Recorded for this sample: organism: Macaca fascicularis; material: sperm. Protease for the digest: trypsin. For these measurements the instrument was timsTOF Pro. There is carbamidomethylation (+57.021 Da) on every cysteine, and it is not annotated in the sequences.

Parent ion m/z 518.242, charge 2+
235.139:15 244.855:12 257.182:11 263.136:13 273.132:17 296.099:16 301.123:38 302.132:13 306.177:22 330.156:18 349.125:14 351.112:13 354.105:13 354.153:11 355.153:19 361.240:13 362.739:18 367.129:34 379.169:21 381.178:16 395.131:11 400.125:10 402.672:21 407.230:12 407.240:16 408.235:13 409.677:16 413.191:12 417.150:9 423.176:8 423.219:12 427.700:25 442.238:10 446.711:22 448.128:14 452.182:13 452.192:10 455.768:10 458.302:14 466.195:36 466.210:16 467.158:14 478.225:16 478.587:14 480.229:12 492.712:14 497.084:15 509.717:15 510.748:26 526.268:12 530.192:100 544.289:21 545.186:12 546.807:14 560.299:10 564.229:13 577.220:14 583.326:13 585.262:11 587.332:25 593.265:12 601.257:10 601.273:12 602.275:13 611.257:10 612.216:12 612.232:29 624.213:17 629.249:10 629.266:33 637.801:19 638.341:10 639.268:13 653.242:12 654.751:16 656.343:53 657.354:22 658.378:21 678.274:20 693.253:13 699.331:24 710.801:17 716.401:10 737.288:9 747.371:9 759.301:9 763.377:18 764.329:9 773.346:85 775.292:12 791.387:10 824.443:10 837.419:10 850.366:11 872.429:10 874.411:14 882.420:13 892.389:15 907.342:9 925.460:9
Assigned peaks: 407.230 is y3, 544.289 is y4, 330.156 is y5^2+, 773.346 is y6, 872.429 is y7, 263.136 is b2, 629.266 is b5, 611.257 is b5-H2O, 612.232 is b5-NH3, 775.292 is b6-NH3, 601.273 is a5
Peptide: YVNDHYPK
Confidence: 0.65
Competing matches: none of these, probability 0.35
Precursor neutral mass: 1034.469 Da